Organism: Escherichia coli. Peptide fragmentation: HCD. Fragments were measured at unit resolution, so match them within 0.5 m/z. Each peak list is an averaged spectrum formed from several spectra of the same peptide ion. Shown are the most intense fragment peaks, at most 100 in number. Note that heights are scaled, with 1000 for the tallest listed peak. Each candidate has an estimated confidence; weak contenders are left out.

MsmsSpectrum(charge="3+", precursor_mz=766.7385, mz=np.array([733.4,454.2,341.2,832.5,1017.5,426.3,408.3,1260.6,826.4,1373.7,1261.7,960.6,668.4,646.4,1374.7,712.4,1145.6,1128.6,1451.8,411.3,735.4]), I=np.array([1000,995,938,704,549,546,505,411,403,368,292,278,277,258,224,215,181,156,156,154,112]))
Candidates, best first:
- Q(pyro)QTILQMVIDQGQVSVTDLAK, 99%
Modifications: cyclisation to pyroglutamate on Q1; Elemental formula: C99H168N26O34S; Intensity explained: 84%; Bonds covered: 11 of 20; Protein match: Uncharacterized HTH-type transcriptional regulator YciT (yciT, P76034)
Assignments: 733.4 = y7 | 454.2 = b4 | 341.2 = b3 | 832.5 = y8 | 1017.5 = y10 | 426.3 = a4 | 1260.6 = y12 | 826.4 = b7 | 1373.7 = y13 | 1261.7 = y12 M+1 | 960.6 = y9 | 646.4 = y6 | 1374.7 = y13 M+1 | 1145.6 = y11 | 1128.6 = y11-NH3